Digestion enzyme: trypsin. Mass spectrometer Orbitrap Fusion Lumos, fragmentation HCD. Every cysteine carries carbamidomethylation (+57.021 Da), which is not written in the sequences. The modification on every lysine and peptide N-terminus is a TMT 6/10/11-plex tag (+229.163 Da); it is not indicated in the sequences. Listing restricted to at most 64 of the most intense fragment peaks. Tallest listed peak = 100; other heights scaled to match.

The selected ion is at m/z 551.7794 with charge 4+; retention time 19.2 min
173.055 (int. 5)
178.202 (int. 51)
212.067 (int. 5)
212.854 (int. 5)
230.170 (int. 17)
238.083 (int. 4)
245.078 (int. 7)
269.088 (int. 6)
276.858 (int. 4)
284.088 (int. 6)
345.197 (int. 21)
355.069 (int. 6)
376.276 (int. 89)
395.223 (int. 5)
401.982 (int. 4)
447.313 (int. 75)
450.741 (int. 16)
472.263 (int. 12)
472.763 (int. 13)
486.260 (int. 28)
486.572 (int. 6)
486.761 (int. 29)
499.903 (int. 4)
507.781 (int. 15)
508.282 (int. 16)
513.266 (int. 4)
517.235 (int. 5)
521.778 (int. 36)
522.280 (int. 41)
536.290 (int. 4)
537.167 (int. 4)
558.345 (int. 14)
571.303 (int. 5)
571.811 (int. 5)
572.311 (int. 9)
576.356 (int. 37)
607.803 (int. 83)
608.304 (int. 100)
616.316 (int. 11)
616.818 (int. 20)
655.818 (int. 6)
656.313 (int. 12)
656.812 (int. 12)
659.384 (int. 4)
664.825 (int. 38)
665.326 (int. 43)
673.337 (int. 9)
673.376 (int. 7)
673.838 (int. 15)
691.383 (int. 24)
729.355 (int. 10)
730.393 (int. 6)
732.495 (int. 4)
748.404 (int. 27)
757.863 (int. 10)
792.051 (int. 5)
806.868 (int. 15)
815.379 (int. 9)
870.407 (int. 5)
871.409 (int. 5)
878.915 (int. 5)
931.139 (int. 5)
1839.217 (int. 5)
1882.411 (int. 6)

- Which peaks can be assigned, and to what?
  376.276 -> y(1); 447.313 -> y(2); 576.356 -> y(3); 691.383 -> y(4); 748.404 -> y(5); 345.197 -> b(1); 450.741 -> b(6)++; 486.260 -> b(7)++; 521.778 -> b(8)++; 607.803 -> b(10)++; 664.825 -> b(11)++; 558.345 -> y(3)-H2O; 673.376 -> y(4)-H2O; 730.393 -> y(5)-H2O; 571.303 -> b(3)-NH3; 513.266 -> b(8)-NH3++; 655.818 -> b(11)-H2O++; 656.313 -> b(11)-NH3++; 173.055 -> int GD; 245.078 -> int DE; 230.170 -> intact tag; 486.761 -> b(7)++ iso1; 522.280 -> b(8)++ iso1; 608.304 -> b(10)++ iso1; 656.812 -> b(11)-NH3++ iso1; 665.326 -> b(11)++ iso1

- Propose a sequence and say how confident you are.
  DSRPSQAAGDNQGDEAK (99%)